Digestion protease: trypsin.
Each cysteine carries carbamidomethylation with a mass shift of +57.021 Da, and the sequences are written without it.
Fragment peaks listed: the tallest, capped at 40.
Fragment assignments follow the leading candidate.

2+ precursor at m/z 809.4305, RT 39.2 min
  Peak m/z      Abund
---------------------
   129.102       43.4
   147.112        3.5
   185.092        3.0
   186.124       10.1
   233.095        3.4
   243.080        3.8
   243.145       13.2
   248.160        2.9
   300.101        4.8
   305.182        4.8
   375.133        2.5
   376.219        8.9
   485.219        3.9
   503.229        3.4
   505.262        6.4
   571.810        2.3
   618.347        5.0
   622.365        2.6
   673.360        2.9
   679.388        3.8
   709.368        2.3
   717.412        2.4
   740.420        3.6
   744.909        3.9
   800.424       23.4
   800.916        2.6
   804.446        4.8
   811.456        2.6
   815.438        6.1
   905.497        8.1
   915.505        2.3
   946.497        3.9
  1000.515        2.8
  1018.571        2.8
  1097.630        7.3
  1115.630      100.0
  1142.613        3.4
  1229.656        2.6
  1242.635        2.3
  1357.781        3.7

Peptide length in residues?
Residue count: 16.

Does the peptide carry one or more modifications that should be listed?
The answer is no.

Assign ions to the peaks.
147.112 [y1], 248.160 [y2], 305.182 [y3], 376.219 [y4], 505.262 [y5], 618.347 [y6], 717.412 [y7], 804.446 [y8], 905.497 [y9], 1018.571 [y10], 1115.630 [y11], 622.365 [y12++], 1357.781 [y14], 679.388 [y14++], 744.909 [y15++], 375.133 [b4], 503.229 [b5], 1000.515 [b10], 1242.635 [b12], 129.102 [y1-H2O], 1097.630 [y11-H2O], 243.080 [b2-H2O], 300.101 [b3-H2O], 485.219 [b5-H2O], 233.095 [a2], 800.424 [p-H2O++], 800.916 [p-NH3++], 186.124 [internal GK], 243.145 [internal GGK]

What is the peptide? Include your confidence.
  EMGGKPLTSVIEAGTK [99%]

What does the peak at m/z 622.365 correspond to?
m/z 622.365 = y12++; the last 12 residues (KPLTSVIEAGTK), charge 2+.

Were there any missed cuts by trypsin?
Zero.